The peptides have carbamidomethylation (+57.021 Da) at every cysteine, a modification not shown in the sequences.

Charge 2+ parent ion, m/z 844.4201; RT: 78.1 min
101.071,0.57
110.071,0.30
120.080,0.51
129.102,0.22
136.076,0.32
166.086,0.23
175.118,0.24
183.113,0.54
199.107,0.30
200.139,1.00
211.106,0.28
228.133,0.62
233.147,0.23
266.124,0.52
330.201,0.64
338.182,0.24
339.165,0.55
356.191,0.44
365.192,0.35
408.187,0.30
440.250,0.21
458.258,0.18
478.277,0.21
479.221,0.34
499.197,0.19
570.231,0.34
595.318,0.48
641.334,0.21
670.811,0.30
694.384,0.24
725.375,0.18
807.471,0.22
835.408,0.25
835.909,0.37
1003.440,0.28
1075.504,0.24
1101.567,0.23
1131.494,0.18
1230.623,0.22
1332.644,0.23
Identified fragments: 200.14 -> a2 | 330.20 -> y3 | 228.13 -> b2 | 101.07 -> a1 | 339.17 -> b3-NH3 | 266.12 -> internal HQ | 120.08 -> F immonium | 595.32 -> y5 | 356.19 -> b3 | 835.91 -> prec-NH3^2 | 365.19 -> internal VHQ | 570.23 -> b5-NH3 | 199.11 -> internal PT | 110.07 -> H immonium | 670.81 -> b11-H2O^2 | 211.11 -> b2-NH3 | 835.41 -> prec-H2O^2 | 338.18 -> b3-H2O | 694.38 -> y6 | 1075.50 -> b9-H2O | 1101.57 -> y9 | 1332.64 -> y11 | 233.15 -> y2 | 807.47 -> y7 | 478.28 -> internal IVHQ | 440.25 -> y4-H2O | 499.20 -> b4-NH3 | 458.26 -> y4
Suggested sequence: QVQCAM(ox)FIVHQPTL 0.99
Chemical formula: C74H118N20O21S2
Calculated mass: 1686.8222 Da
Bonds covered: 9 of 13
Protein: Ribulose bisphosphate carboxylase small subunit, chloroplastic (RBCS, A0A176W791)
Position in protein: 168-181
Order not fixed by the main ion series: Q1-V2, C4-A5, M6-F7, T13-L14

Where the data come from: The sample was taken from Marchantia polymorpha. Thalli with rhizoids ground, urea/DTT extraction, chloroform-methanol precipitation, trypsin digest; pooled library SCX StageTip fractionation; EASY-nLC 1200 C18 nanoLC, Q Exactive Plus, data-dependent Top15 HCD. The sample: run type: fraction series; material: thallus with rhizoids; pooled conditions: Tak-1, Tak-2, Mpfer-1, Mpmri-1; extract: strong cation exchange fractionation; fraction: SCX fraction 7. The protease here was trypsin. Which instrument and fragmentation? Q Exactive Plus and HCD.